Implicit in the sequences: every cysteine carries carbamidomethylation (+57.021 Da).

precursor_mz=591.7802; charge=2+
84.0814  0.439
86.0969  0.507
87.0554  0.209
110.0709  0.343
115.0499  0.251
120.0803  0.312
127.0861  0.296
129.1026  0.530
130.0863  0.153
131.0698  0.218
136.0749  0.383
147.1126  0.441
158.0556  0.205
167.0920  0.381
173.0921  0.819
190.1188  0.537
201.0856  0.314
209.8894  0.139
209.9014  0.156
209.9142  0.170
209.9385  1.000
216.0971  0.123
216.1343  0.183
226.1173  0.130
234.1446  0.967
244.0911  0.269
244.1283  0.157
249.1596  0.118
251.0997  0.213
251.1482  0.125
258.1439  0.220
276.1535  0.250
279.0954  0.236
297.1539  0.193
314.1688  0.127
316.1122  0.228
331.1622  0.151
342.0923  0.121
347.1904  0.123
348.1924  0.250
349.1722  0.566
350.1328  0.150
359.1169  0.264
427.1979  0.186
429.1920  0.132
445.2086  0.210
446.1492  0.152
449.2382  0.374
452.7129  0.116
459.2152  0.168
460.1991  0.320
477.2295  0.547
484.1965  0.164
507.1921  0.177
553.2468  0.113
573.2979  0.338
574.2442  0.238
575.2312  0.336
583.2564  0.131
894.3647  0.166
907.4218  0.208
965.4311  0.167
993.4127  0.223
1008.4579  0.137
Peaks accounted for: no ion series assigned
Sequence: unidentified

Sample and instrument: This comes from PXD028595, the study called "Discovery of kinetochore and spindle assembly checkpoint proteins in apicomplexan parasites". Taxonomy: Plasmodium berghei anka. The sample: strain: ANKA; extract: immunoprecipitation (on-bead digest). Which instrument? Q Exactive HF.